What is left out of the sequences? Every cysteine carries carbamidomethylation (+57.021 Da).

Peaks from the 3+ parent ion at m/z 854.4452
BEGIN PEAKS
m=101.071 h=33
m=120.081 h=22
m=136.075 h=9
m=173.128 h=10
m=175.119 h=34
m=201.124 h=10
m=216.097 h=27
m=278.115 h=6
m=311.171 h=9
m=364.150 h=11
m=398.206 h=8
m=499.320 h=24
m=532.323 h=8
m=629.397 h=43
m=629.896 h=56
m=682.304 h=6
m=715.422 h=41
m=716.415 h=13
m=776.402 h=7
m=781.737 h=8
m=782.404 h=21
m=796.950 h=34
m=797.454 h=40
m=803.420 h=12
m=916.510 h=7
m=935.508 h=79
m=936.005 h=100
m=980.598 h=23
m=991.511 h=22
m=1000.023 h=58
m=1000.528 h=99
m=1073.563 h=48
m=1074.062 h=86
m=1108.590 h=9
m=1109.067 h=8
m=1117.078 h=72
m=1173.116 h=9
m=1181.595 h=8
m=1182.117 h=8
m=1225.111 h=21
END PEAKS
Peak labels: 175.12 -> y1; 532.32 -> y4; 499.32 -> y8(2+); 629.40 -> y10(2+); 715.42 -> y12(2+); 796.95 -> y13(2+); 935.51 -> y15(2+); 1000.02 -> y16(2+); 1073.56 -> y17(2+); 1117.08 -> y18(2+); 201.12 -> b2; 980.60 -> y8-NH3; 991.51 -> y16-NH3(2+); 311.17 -> b3-H2O; 398.21 -> b4-H2O; 173.13 -> a2; 216.10 -> SQ internal; 278.12 -> YN internal; 364.15 -> SFE internal; 101.07 -> immonium Q; 120.08 -> immonium F; 136.08 -> immonium Y; 629.90 -> y10(2+) M+1; 797.45 -> y13(2+) M+1; 936.01 -> y15(2+) M+1; 1000.53 -> y16(2+) M+1; 1074.06 -> y17(2+) M+1
Match: LSQSFEYNYGDFIPVLRPFLR (prob. 99%)
Chemical formula: C122H177N29O32
Mass error: +0.9 ppm
Intensity explained: 88%
Bond coverage: 11 of 20

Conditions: The enzyme used for digestion was trypsin. The mass spectrometer was Q Exactive.